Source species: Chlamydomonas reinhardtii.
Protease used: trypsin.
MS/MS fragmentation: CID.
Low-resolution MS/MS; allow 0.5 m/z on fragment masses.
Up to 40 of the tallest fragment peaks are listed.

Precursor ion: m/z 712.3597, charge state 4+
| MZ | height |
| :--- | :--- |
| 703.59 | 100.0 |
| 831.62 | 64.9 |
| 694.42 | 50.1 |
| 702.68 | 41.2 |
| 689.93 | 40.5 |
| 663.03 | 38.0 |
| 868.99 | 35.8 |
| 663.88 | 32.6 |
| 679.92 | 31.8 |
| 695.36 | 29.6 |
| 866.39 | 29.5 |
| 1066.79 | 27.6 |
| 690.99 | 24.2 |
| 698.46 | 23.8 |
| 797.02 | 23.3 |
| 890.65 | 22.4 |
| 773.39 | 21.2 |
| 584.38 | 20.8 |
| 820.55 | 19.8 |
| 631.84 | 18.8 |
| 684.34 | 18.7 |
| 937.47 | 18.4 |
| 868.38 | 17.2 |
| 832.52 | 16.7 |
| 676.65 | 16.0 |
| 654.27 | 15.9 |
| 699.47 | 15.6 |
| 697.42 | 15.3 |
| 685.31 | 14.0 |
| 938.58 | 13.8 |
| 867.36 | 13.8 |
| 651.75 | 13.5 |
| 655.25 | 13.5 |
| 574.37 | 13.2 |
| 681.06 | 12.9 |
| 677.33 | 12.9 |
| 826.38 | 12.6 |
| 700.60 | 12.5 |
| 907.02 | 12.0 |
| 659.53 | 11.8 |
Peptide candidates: {"QDGSAAGKPSASKPAESLNLAYESDKPK": 0.90}
Molecular formula: C121H196N34O45 | Monoisotopic mass: 2845.4094 Da | Precursor error: +0.1 ppm | Explained intensity: 35% | Bonds covered: 9 of 27 | Organism: Chlamydomonas reinhardtii | Measured neutral mass: 2845.410 Da | Order not fixed by the main ion series: D2-A5, A6-K8, P9-K13, P14-A15, E16-L20, S24-K28
Fragment ions: y5 at 574.37 | y6 at 703.59 | y7 at 866.39 | y8 at 937.47 | y15 2+ at 831.62 | y20 2+ at 1066.79 | y23 3+ at 797.02 | y27 3+ at 907.02 | b15 2+ at 677.33 | b8-H2O at 697.42 | y7 isotope at 867.36 | y8 isotope at 938.58